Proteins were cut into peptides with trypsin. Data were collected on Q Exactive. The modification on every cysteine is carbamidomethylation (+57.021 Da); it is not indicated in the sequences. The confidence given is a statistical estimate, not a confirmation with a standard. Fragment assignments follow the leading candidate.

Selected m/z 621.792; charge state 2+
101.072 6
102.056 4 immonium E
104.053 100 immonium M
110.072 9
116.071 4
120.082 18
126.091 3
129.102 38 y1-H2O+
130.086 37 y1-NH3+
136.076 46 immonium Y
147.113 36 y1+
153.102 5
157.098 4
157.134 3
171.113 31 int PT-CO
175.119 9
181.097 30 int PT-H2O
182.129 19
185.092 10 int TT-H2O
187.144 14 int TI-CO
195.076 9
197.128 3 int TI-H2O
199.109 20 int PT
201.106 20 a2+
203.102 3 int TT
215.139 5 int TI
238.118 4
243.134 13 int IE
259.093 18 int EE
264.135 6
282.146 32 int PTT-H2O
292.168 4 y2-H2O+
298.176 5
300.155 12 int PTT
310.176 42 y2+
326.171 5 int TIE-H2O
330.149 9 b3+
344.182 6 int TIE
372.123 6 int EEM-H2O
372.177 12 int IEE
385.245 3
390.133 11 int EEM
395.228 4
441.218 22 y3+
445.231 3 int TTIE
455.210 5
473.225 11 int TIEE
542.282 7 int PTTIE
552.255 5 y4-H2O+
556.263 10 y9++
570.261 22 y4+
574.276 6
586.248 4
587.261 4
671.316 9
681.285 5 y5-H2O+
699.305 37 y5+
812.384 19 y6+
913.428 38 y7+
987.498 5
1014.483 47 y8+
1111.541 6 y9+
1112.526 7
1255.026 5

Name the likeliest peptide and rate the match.
MPTTIEEMYK [confident]